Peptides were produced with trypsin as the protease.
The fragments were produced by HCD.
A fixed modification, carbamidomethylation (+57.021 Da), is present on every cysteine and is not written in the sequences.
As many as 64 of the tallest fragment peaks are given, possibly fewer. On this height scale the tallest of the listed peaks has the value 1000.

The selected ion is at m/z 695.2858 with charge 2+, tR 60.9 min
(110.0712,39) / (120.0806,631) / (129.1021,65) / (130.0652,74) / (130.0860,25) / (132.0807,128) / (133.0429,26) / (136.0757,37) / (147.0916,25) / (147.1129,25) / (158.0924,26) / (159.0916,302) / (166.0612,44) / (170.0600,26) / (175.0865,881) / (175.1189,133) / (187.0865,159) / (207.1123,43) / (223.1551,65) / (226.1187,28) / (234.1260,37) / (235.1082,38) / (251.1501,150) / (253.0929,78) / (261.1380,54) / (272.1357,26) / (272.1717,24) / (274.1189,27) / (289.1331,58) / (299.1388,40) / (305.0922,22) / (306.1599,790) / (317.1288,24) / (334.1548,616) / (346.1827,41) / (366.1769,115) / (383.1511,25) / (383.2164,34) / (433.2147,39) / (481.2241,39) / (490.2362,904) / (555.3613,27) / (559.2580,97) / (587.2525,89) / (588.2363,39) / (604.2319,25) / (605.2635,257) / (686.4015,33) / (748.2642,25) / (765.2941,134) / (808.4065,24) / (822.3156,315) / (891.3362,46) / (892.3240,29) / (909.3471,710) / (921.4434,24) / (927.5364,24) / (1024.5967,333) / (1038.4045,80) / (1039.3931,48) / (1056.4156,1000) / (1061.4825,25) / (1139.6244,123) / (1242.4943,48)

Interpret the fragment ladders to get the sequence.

Charge 2+ and m/z 695.2858 put the neutral mass of the precursor at 1388.557 Da.

Here is the y series, read from the C-terminus and starting from water plus a proton (19.018):
y1 175.1189: +156.1011 = R
y3 346.1827: +171.0638 = a gap (could be G + N, in either order)
y4 433.2147: +87.0320 = S
y5 490.2362: +57.0215 = G
y6 605.2635: +115.0273 = a mass that would fit D
y7 765.2941: +160.0306 = C(+57.02)
y8 822.3156: +57.0215 = G
y9 909.3471: +87.0315 = S
y10 1056.4156: +147.0685 = F
y11 1242.4943: +186.0787 = W
Interval from the last y ion to the full peptide (MH+): 147.07 = F

b series, N-terminal residue first, counted from a proton (1.007):
b2 334.1548: +333.1475 = a gap (could be F + W, in either order)
b3 481.2241: +147.0693 = F

Reading, N- to C-terminus: FWFSGC[115.0273 Da]GS[171.0638 Da]R (unresolved stretches are given as masses).

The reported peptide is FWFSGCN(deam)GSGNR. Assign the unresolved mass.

115.0273: N(deam), 115.027 by calculation
171.0638: GN, 171.064 by calculation
Calculated mass 1388.557 Da; observed 1388.557 Da.

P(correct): 0.99
Assigned peaks: 120.08 is immonium F; 133.04 is immonium C(cam); 158.09 is y1-NH3; 159.09 is immonium W; 175.12 is y1; 207.11 is int. FS-CO; 235.11 is int. FS; 272.14 is y2-NH3; 305.09 is int. SGC; 306.16 is a2; 334.15 is b2; 346.18 is y3; 383.15 is y7^2+; 433.21 is y4; 481.22 is b3; 490.24 is y5; 587.25 is y6-H2O; 588.24 is y6-NH3; 605.26 is y6; 748.26 is y7-NH3; 765.29 is y7; 822.32 is y8; 891.34 is y9-H2O; 892.32 is y9-NH3; 909.35 is y9; 1038.40 is y10-H2O; 1039.39 is y10-NH3; 1056.42 is y10; 1242.49 is y11